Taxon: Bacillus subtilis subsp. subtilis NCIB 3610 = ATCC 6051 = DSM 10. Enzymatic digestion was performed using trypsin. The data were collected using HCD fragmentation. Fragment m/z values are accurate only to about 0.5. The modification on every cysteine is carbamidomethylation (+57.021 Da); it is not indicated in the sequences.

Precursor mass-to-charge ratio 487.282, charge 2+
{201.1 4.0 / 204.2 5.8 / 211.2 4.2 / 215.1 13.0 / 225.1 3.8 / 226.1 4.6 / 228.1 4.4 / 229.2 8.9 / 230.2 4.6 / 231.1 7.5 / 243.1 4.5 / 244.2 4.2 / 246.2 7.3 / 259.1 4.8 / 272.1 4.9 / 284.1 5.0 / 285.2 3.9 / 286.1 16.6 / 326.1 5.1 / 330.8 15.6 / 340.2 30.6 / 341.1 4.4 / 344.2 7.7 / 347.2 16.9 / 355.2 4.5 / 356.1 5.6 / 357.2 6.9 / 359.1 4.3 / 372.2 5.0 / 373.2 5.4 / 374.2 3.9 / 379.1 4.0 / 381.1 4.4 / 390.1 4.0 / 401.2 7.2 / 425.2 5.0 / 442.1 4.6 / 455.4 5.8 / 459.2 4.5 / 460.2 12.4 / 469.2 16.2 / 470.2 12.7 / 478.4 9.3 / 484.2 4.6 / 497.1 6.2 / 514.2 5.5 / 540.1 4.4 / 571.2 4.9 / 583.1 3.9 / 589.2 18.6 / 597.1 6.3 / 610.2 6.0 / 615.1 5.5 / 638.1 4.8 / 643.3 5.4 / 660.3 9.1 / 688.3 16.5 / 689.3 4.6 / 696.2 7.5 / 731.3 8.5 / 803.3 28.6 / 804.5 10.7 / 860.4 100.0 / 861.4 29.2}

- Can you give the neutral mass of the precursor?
  Computed: 972.549 Da. Method: (m/z − 1.00728) × 2.

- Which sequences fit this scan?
  IGDVELTVK
Posterior probability: 99%

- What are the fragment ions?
  860.4 is y(8), 861.4 is y(8) M+1, 803.3 is y(7), 589.2 is y(5), 347.2 is y(3), 286.1 is b(3), 688.3 is y(6), 460.2 is y(4), 804.5 is y(7) M+1, 478.4 is prec-H2O++, 246.2 is y(2), 514.2 is b(5), 442.1 is y(4)-H2O, 689.3 is y(6) M+1, 228.1 is y(2)-H2O

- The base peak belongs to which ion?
  m/z 860.4 is labelled y(8), which refers to the last 8 residues (GDVELTVK), charge 1+.

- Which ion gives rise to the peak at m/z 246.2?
  m/z 246.2 corresponds to y(2), i.e. the last 2 residues (VK), charge 1+.